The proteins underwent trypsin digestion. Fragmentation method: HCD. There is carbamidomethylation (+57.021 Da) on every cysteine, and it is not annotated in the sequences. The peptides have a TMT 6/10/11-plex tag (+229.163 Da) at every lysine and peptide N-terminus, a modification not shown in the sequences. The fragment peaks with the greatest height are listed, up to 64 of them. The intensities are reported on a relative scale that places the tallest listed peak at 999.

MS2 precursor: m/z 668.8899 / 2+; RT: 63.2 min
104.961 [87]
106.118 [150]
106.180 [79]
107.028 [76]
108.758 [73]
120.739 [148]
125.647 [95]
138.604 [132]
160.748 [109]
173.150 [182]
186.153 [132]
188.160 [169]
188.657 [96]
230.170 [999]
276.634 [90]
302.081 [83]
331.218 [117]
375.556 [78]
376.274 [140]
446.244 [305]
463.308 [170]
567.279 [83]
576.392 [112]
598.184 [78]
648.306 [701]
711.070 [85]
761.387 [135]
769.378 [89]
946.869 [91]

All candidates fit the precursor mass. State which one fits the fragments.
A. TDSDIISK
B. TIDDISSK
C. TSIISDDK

Result: A, TDSDIISK.

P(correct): 99%
Marked peaks: 230.170 intact tag, 331.218 b1, 376.274 y1, 446.244 b2, 463.308 y2, 576.392 y3, 648.306 b4, 761.387 b5